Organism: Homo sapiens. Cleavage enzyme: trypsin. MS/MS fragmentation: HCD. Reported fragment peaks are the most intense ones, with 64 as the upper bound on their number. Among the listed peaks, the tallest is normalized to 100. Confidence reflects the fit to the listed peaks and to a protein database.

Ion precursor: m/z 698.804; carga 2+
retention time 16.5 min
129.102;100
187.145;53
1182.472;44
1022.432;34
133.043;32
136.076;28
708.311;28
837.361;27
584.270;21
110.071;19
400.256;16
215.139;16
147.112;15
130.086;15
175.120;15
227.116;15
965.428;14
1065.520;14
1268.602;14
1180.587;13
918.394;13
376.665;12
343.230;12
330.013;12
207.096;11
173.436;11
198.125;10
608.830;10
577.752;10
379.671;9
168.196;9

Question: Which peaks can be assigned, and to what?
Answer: a2 = 187.145 | y10 = 1182.472 | y9 = 1022.432 | imm C(cam) = 133.043 | y6 = 708.311 | y7 = 837.361 | b2 = 215.139 | y1 = 175.120 | y8 = 965.428

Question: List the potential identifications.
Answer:
- TLC(cam)GQESTDTER: almost certain

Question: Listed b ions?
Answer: b2.